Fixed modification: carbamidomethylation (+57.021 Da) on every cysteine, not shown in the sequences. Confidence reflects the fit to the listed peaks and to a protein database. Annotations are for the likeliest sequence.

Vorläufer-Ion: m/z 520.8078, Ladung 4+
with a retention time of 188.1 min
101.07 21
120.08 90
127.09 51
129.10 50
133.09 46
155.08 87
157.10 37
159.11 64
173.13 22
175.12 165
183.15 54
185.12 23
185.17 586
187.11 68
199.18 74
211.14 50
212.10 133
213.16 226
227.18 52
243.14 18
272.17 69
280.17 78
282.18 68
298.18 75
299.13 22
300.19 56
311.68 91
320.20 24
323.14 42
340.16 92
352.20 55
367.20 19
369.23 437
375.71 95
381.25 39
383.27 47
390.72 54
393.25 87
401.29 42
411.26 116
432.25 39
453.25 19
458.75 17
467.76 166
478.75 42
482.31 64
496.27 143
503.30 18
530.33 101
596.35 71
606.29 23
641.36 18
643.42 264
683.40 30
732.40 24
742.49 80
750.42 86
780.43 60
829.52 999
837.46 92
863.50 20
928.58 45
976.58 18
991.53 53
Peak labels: [(101.07, "Imm-Q"), (175.12, "y1"), (183.15, "a2"), (185.12, "y3^2"), (211.14, "b2"), (212.10, "GPG internal"), (272.17, "y2"), (280.17, "b3-H2O"), (298.18, "b3"), (299.13, "PSN internal"), (340.16, "PNQ internal"), (352.20, "y3-NH3"), (369.23, "y3"), (381.25, "LLGP internal"), (383.27, "a4"), (390.72, "y7^2"), (393.25, "b4-H2O"), (411.26, "b4"), (453.25, "IPNQ internal"), (458.75, "y9-H2O^2"), (467.76, "y9^2"), (482.31, "y4"), (496.27, "y10^2"), (596.35, "y5"), (683.40, "y6"), (732.40, "b7-H2O"), (750.42, "b7"), (780.43, "y7"), (837.46, "y8"), (863.50, "b8"), (976.58, "b9"), (991.53, "y10")]
Top candidate: PLSIPNQLLLGPGPSNLPPR
Confidence in the match: 0.99
Molecular formula: C95H158N26O26
Theoretical neutral mass: 2079.1841 Da
From protein: Alanine--glyoxylate aminotransferase (AGXT, P21549)
Protein positions: 17-36
Protein's organism: Homo sapiens
Residues whose order the peaks leave open: P1-L2, P5-Q7

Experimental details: The origin of the sample is Homo sapiens. The proteins were cleaved with trypsin. The technique used to fragment the peptides was HCD.